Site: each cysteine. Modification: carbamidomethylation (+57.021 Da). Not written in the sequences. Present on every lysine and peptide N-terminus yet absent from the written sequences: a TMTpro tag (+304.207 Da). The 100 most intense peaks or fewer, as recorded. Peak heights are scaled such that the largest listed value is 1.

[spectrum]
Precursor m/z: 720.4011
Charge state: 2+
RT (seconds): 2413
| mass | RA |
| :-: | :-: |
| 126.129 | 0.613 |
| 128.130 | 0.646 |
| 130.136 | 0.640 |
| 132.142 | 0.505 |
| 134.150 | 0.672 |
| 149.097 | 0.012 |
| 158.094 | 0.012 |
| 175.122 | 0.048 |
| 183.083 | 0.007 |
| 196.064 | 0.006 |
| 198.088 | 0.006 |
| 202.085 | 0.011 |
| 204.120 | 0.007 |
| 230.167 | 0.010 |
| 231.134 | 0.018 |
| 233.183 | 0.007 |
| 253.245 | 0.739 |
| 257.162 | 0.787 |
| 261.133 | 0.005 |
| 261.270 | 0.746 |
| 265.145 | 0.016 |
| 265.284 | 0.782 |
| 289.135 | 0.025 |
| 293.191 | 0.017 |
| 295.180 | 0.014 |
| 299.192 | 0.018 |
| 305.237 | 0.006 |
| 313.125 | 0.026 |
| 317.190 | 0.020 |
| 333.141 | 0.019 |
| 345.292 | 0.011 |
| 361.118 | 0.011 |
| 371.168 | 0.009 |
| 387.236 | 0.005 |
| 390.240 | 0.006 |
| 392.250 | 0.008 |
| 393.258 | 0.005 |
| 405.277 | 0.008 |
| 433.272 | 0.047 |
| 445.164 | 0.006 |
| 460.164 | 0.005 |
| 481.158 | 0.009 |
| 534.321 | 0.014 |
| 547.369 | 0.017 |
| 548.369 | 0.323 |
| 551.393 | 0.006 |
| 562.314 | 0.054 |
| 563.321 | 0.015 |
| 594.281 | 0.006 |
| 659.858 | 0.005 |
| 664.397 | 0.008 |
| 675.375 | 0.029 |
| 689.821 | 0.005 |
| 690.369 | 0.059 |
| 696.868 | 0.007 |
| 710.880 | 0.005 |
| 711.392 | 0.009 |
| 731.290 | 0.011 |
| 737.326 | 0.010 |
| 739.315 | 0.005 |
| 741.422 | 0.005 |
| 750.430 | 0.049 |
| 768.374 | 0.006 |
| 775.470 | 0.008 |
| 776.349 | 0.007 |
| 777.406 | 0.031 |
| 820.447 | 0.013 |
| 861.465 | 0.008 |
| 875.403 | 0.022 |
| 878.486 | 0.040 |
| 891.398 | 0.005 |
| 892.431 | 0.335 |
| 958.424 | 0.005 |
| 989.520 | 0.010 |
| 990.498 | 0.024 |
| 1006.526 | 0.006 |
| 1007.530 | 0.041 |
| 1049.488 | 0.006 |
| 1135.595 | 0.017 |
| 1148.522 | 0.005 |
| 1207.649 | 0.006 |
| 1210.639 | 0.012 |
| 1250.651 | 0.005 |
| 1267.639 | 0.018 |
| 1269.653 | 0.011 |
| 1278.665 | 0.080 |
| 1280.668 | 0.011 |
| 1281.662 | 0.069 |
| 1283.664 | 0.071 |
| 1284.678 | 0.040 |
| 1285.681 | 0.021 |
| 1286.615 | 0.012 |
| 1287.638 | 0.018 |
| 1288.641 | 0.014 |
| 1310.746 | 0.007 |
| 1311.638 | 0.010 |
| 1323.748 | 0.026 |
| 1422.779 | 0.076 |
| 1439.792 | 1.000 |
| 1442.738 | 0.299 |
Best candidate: QEQSDPK, 99%
Modifications: only the fixed ones; Elemental formula: C49[13C]14H104N12[15N]4O21; Precursor error: -2.5 ppm; Share of listed intensity explained: 54%; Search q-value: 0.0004; Measured neutral mass: 1438.788 Da
Annotated peaks:
y2 548.369
y4 750.430
y5 878.486
y6 1007.530
b1 433.272
b2 562.314
b3 690.369
b4 777.406
b5 892.431
y5-NH3 861.465
y6-H2O 989.520
y6-NH3 990.498
b5-NH3 875.403
a1 405.277
a2 534.321
precursor-H2O^2 711.392
precursor 1439.792
reporter ion 126.129
reporter ion 128.130
reporter ion 130.136
reporter ion 132.142
reporter ion 134.150
b2 M+1 563.321

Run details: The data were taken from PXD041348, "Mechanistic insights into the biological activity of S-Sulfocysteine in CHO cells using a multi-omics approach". The sample was taken from Cricetulus griseus. Recorded for this sample: run type: fraction series; strain: CHO-K1 GS; material: cells; extract: tryptic peptides, high pH reversed-phase fraction; fraction: fraction 1. The proteins were cleaved with trypsin. Acquisition was done on timsTOF Pro.